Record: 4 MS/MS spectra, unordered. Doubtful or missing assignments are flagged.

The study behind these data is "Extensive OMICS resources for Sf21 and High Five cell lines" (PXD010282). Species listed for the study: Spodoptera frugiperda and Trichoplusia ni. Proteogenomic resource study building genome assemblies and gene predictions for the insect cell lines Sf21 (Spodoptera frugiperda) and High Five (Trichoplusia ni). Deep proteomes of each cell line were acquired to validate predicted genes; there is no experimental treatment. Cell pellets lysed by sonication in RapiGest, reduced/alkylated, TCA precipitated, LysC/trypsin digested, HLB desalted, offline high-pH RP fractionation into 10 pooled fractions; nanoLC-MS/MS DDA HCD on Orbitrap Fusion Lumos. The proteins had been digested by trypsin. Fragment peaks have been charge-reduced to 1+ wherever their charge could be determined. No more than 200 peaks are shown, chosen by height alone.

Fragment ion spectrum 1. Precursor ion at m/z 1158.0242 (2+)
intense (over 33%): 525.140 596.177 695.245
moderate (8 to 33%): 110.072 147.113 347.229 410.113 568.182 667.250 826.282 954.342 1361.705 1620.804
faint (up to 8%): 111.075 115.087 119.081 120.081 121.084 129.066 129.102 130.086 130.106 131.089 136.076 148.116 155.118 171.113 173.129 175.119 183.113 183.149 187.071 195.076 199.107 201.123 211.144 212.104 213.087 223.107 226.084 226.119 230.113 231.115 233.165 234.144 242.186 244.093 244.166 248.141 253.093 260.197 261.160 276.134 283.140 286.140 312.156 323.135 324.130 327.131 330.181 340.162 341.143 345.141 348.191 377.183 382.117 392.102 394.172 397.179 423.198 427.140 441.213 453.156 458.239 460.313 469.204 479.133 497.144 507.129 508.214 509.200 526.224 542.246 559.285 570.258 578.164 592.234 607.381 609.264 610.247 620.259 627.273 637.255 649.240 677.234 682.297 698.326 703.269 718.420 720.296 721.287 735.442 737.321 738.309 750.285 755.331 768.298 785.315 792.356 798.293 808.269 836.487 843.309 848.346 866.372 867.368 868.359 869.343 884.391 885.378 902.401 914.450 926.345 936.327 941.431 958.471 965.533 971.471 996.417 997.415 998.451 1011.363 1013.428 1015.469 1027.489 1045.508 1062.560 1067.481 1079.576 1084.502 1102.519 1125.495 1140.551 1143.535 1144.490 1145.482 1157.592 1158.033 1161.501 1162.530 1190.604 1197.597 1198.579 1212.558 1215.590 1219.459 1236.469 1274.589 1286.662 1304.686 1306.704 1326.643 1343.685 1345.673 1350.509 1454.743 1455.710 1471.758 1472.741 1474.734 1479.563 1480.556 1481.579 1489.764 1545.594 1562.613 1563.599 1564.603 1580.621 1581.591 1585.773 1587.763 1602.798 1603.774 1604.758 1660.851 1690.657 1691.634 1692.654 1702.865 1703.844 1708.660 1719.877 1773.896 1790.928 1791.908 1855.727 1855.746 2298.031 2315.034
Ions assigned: {"596.18": "b5", "525.14": "b4", "695.25": "b6", "410.11": "b3", "1361.71": "y12", "667.25": "b12-NH3 2+", "347.23": "y3", "147.11": "y1", "826.28": "b7", "568.18": "a5", "110.07": "Imm-H", "954.34": "b8", "1620.80": "y14", "607.38": "y5", "382.12": "a3", "460.31": "y4", "1304.69": "y11", "836.49": "y7", "1472.74": "y13-NH3", "260.20": "y2", "129.10": "y1-H2O", "130.09": "y1-NH3", "1011.36": "b9", "120.08": "Imm-F", "253.09": "internal HD", "1479.56": "b13", "735.44": "y6", "1079.58": "y9", "677.23": "b6-H2O", "469.20": "internal PQNE", "1489.76": "y13", "173.13": "internal LS-CO", "578.16": "b5-H2O", "965.53": "y8", "324.13": "internal HDA", "1236.47": "b11", "230.11": "internal TQ", "1719.88": "y15", "392.10": "b3-H2O", "1343.69": "y12-H2O", "330.18": "internal FLS-H2O", "226.12": "internal PQ", "377.18": "internal TQF", "497.14": "a4", "1708.66": "b15", "507.13": "b4-H2O", "261.16": "internal FL", "423.20": "internal HDAV", "201.12": "internal LS", "718.42": "y6-NH3", "348.19": "internal FLS", "244.09": "internal NE", "340.16": "internal PQN", "286.14": "internal DAV", "283.14": "internal QGP", "1350.51": "b12", "1855.73": "b16", "233.17": "internal FL-CO", "798.29": "a7", "327.13": "internal NET-H2O", "2315.03": "precursor", "345.14": "internal NET", "1603.77": "y14-NH3", "276.13": "internal QF", "1471.76": "y13-H2O", "926.35": "a8", "242.19": "y2-H2O", "1286.66": "y11-H2O", "1190.60": "y10-NH3", "808.27": "b7-H2O", "148.12": "y1 M+1", "936.33": "b8-H2O", "248.14": "internal QF-CO", "1580.62": "b14", "1219.46": "b11-NH3", "1480.56": "b13 M+1", "231.12": "internal VM", "187.07": "internal DA", "1562.61": "b14-H2O", "226.08": "internal NE-H2O", "212.10": "internal TQ-H2O", "1691.63": "b15-NH3", "131.09": "y1-NH3 M+1", "1602.80": "y14-H2O", "171.11": "internal AV", "121.08": "Imm-F M+1", "183.11": "internal LS-H2O", "111.08": "Imm-H M+1", "1690.66": "b15-H2O", "130.11": "y1-H2O M+1", "1773.90": "y16-NH3"}
Suggested sequence: C(+39.99)EHDAVMQGPQNETQFLSIK
Confidence in the match: 70%
Competing matches: another sequence or form [30%]

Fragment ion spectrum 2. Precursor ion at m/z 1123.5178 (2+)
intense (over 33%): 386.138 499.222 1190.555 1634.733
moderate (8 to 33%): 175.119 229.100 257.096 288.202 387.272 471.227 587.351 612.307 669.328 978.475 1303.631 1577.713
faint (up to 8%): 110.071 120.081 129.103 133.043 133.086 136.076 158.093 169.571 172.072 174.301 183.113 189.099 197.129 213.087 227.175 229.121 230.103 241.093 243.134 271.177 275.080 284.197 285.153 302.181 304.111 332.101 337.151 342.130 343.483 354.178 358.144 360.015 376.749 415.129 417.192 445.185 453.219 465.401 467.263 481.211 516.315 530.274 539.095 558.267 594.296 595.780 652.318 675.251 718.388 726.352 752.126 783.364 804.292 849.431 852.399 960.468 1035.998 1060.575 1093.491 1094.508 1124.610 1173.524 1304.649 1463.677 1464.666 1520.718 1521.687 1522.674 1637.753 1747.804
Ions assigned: {"386.14": "b3", "1190.56": "y10", "499.22": "b4", "1634.73": "y15", "978.48": "y8", "612.31": "b5", "175.12": "y1", "1577.71": "y14", "257.10": "b2", "229.10": "a2", "387.27": "y3", "288.20": "y2", "471.23": "a4", "1303.63": "y11", "669.33": "b6", "587.35": "y5", "516.32": "y4", "849.43": "y7", "718.39": "y6", "481.21": "b4-H2O", "358.14": "a3", "1463.68": "y12", "1747.80": "y16", "243.13": "internal IE", "960.47": "y8-H2O", "594.30": "b5-H2O", "342.13": "internal PDE", "332.10": "internal GGGC(+57.02)", "726.35": "b7", "275.08": "internal GGC(+57.02)", "227.18": "internal LL", "675.25": "internal PDEMMA", "158.09": "y1-NH3", "271.18": "y2-NH3", "1173.52": "y10-NH3", "652.32": "y11 2+", "284.20": "internal LLG", "783.36": "b8", "213.09": "internal PD", "285.15": "internal LGGG", "230.10": "a2 M+1", "595.78": "y10 2+", "133.04": "Imm-C(cam)", "172.07": "internal GGG"}
Suggested sequence: C(+39.99)IELLGGGC(+57.02)LPDEMMAEVLR
Confidence in the match: 75%
Competing matches: another sequence or form [25%]

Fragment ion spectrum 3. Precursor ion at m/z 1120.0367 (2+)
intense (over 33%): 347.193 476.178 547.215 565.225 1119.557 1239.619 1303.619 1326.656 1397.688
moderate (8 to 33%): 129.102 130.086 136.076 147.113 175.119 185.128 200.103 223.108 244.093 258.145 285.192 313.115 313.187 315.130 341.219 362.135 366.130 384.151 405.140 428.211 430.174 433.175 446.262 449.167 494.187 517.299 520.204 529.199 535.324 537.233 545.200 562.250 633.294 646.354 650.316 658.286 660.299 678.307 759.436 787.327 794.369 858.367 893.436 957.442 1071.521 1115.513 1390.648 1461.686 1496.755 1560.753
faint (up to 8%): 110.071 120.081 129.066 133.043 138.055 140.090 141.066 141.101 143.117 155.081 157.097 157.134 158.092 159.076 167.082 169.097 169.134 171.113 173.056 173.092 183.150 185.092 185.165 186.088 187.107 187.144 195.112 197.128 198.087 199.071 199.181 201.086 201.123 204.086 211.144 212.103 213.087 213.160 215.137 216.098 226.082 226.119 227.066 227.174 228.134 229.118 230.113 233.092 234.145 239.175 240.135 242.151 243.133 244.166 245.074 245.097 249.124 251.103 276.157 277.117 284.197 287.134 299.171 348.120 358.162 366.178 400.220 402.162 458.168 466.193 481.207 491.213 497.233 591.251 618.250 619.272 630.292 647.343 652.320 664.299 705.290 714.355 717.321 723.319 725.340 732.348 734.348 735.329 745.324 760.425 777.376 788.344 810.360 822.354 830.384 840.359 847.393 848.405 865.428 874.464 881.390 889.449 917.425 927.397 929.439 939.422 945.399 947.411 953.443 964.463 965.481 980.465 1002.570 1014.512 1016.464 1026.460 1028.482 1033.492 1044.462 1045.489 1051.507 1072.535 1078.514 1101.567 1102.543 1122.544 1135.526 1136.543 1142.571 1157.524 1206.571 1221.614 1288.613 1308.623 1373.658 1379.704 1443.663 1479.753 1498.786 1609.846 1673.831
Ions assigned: {"547.22": "b6-H2O", "476.18": "b5-H2O", "1239.62": "y13-CH4SO", "1303.62": "y13", "565.23": "b6", "1397.69": "y15-CH4SO", "347.19": "y3", "1326.66": "y14-CH4SO", "1461.69": "y15", "315.13": "internal N(+0.98)GAA", "1390.65": "y14", "1560.75": "y16", "660.30": "b7-H2O", "1496.76": "y16-CH4SO", "244.09": "internal N(+0.98)GA", "517.30": "y5", "147.11": "y1", "200.10": "internal GAA", "136.08": "Imm-Y", "405.14": "b4-H2O", "678.31": "b7", "446.26": "y4", "545.20": "internal PAGGM(+15.99)D", "759.44": "y7", "313.19": "internal GAAI", "366.13": "b3", "433.18": "internal GM(+15.99)DI", "223.11": "a2", "129.10": "y1-H2O", "258.15": "y2-H2O", "494.19": "b5", "650.32": "a7", "537.23": "a6", "130.09": "y1-NH3", "430.17": "internal PAGGM(+15.99)", "185.13": "internal AI", "284.20": "internal AIV", "276.16": "y2", "358.16": "internal DIE", "251.10": "b2", "1135.53": "y11", "652.32": "y13 2+", "157.13": "internal AI-CO", "466.19": "a5", "213.16": "internal IV", "777.38": "b8", "874.46": "y8", "159.08": "internal AS", "185.17": "internal IV-CO", "1206.57": "y12", "171.11": "internal VA", "201.12": "internal DI-CO", "348.12": "b3-H2O", "1078.51": "y10", "1609.85": "y17-CH4SO", "229.12": "internal DI", "201.09": "internal EA", "242.15": "internal AVA", "169.10": "internal PA", "1014.51": "y10-CH4SO", "186.09": "internal AGG", "1142.57": "y12-CH4SO", "173.06": "internal N(+0.98)G", "245.10": "internal N(+0.98)GA M+1", "917.43": "b10-H2O", "185.09": "internal SP", "243.13": "internal IE", "129.07": "internal GA", "1443.66": "y15-H2O", "848.41": "b9", "157.10": "internal SP-CO", "1673.83": "y17", "143.12": "internal VA-CO", "226.12": "internal PAG", "167.08": "internal SP-H2O", "233.09": "b2-H2O", "173.09": "internal EA-CO", "141.10": "internal PA-CO", "215.14": "internal IE-CO", "141.07": "internal AS-H2O"}
Suggested sequence: SYN(+0.98)GAAIVASPAGGM(+15.99)DIEAVAEK via the M+1 peak
Confidence in the match: 90%
Competing matches: none found
Modified residues: deamidation on N3 and oxidation on M15
Chemical formula: C95H152N24O36S
Calculated monoisotopic mass: 2237.0522 Da
Share of listed intensity explained: 63%
Backbone bonds with an ion: 18 of 22

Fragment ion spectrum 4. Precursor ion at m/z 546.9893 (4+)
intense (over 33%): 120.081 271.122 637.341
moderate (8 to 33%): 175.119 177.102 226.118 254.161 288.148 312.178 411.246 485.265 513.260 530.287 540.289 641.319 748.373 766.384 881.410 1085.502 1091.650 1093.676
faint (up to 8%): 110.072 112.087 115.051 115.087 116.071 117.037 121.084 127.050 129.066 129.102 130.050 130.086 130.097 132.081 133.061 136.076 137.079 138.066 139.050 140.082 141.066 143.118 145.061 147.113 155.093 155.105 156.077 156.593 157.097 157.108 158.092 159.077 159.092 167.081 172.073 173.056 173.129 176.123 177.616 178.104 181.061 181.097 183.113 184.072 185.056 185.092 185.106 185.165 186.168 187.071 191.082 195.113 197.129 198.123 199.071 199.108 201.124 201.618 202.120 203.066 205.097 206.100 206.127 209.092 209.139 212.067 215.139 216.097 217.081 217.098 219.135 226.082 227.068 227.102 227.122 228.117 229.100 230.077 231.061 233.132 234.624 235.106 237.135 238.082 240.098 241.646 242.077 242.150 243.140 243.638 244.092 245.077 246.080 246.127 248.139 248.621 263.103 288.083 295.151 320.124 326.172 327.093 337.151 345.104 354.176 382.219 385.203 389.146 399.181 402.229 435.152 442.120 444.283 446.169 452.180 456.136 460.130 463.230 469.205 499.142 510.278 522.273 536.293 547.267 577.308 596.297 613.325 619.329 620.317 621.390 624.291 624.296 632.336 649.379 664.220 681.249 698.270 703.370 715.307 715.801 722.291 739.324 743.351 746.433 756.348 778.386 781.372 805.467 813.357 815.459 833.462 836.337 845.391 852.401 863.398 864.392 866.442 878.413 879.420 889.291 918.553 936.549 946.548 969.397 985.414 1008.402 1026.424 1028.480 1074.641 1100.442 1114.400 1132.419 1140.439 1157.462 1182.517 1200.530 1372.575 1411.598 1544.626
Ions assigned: {"637.34": "y5", "271.12": "b2-NH3", "120.08": "Imm-F", "288.15": "b2", "513.26": "b4", "175.12": "y1", "881.41": "y7", "411.25": "y3", "748.37": "y6-H2O", "312.18": "y2", "766.38": "y6", "540.29": "y4", "226.12": "internal PQ", "641.32": "b5", "254.16": "internal RP", "1085.50": "y9", "485.27": "a4", "177.10": "internal GF-CO", "173.06": "internal N(+0.98)G", "245.08": "internal DE", "345.10": "internal N(+0.98)GGD", "288.08": "internal GDD", "320.12": "internal DGF", "613.33": "a5", "263.10": "internal FD", "227.10": "internal EP", "110.07": "Imm-H", "145.06": "internal N(+0.98)G-CO", "354.18": "internal PQQ", "230.08": "internal N(+0.98)GG", "121.08": "Imm-F M+1", "157.11": "y1-H2O", "205.10": "internal GF", "1028.48": "y8", "217.08": "internal DE-CO", "199.11": "internal EP-CO", "1157.46": "b11", "295.15": "y2-NH3", "435.15": "internal DDGF", "231.06": "internal DD", "620.32": "y5-NH3", "382.22": "internal RPQ", "756.35": "b6", "158.09": "y1-NH3", "198.12": "internal PQ-CO", "209.09": "internal EP-H2O", "112.09": "Imm-R-NH3", "522.27": "y4-H2O", "624.29": "b5-NH3", "1200.53": "y10", "739.32": "b6-NH3", "469.21": "internal PQQN(+0.98)", "864.39": "y7-NH3", "619.33": "y5-H2O", "176.12": "y1 M+1", "510.28": "internal RPQQ", "248.62": "b4-NH3 2+", "1140.44": "b11-NH3", "326.17": "internal PEV", "715.31": "y13 2+", "235.11": "internal FD-CO", "385.20": "b3", "237.14": "internal VH", "985.41": "b9", "115.05": "internal GG", "227.07": "internal DE-H2O", "1182.52": "y10-H2O", "463.23": "internal PEVH", "863.40": "y7-H2O", "203.07": "internal DD-CO", "206.13": "y3 2+", "227.12": "internal PQ M+1", "1411.60": "y13-H2O", "1100.44": "b10", "156.59": "y2 2+", "1372.58": "y12", "178.10": "internal GF-CO M+1", "246.08": "internal DE M+1", "1544.63": "y14", "209.14": "internal VH-CO", "244.09": "internal QN(+0.98)", "206.10": "internal GF M+1", "216.10": "internal QN(+0.98)-CO"}
Suggested sequence: MRPQQN(+0.98)GGDDGFDEPEVHR
Confidence in the match: 99%
Competing matches: none found
Modified residues: deamidation on N6
Chemical formula: C89H133N29O34S
Calculated monoisotopic mass: 2183.9290 Da
Share of listed intensity explained: 72%
Backbone bonds with an ion: 16 of 18